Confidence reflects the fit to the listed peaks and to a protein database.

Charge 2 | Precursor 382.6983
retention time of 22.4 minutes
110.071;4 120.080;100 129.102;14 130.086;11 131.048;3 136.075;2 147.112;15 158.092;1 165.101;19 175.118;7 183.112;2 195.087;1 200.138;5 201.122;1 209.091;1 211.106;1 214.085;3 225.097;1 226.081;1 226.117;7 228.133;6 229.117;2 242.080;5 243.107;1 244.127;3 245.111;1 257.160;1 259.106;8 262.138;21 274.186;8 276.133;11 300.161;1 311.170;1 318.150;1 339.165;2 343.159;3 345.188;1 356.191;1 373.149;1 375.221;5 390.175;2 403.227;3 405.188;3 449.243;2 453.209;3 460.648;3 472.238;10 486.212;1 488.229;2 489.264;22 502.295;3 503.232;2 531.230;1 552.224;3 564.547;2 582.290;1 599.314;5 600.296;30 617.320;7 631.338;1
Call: FQNLDK (confidence 0.95)
Molecular formula: C34H53N9O11
Calculated monoisotopic mass: 763.3865 Da
Precursor error: -5.8 ppm
Intensity explained: 73%
Backbone bonds with an ion: 5 of 5
Order not fixed by the main ion series: none
Ions assigned:
mz,ion
147.112,y1
262.138,y2
375.221,y3
489.264,y4
617.320,y5
276.133,b2
390.175,b3
129.102,y1-H2O
130.086,y1-NH3
244.127,y2-H2O
245.111,y2-NH3
472.238,y4-NH3
599.314,y5-H2O
600.296,y5-NH3
300.161,y5-H2O 2+
259.106,b2-NH3
373.149,b3-NH3
200.138,int NL-CO
201.122,int LD-CO
228.133,int NL
229.117,int LD
243.107,int QN
343.159,int NLD
356.191,int QNL
120.080,imm. F

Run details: The sample was sourced from Homo sapiens. Proteolysis: trypsin. Method used for fragmentation: HCD.